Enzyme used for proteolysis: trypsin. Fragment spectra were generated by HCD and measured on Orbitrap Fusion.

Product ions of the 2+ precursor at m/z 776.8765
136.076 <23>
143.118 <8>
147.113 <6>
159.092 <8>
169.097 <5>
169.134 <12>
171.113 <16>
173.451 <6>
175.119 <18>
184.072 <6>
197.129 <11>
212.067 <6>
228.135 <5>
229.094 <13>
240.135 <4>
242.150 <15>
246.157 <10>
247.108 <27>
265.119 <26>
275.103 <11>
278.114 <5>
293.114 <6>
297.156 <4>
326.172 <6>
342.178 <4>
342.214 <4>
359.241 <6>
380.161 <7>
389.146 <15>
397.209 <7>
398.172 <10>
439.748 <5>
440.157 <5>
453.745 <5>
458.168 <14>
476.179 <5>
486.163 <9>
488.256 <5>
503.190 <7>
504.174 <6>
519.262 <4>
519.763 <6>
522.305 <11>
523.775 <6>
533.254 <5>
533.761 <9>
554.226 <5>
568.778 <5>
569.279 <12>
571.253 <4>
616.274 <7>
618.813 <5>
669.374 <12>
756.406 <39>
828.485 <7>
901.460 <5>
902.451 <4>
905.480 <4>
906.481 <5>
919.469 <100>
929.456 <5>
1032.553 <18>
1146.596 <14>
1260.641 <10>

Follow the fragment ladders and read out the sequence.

With m/z 776.8765 and charge 2+, the precursor has a neutral mass of 1551.738 Da.

y fragments, read from the C-terminus, starting with one water and one proton (19.018):
y1 175.119: +156.101 = R
y2 246.157: +71.038 = A
y3 359.241: +113.084 = L/I
y4 522.305: +163.064 = Y
y5 669.374: +147.069 = F
y6 756.406: +87.032 = S
y7 919.469: +163.063 = Y
y8 1032.553: +113.084 = L/I
y9 1146.596: +114.043 = N
y10 1260.641: +114.045 = N
From the final y ion to the whole peptide (MH+): 292.10 = a gap (could be E + Y, in either order)

These steps get as far as [gap 292.10]NNLYSFYLAR, leaving the gaps open. L stands for leucine or isoleucine, which have the same mass.

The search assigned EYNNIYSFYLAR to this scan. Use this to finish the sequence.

The gap of 292.10 is EY, calculated 292.106.
The whole peptide comes to 1551.736 Da, against 1551.738 measured.

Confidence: very high, 99%
Assigned peaks: imm(Y) 136.076, y1 175.119, int(NI) 228.135, int(NN) 229.094, y2 246.157, a2 265.119, b2-18 275.103, int(YN) 278.114, b2 293.114, int(NNI) 342.178, y3-17 342.214, y3 359.241, int(YSF-18) 380.161, b3-18 389.146, int(YSF) 398.172, b4-18 503.190, b4-17 504.174, y4 522.305, b5-18 616.274, y5 669.374, y6 756.406, y7-18 901.460, y7-17 902.451, y7 919.469, y8 1032.553, y9 1146.596, y10 1260.641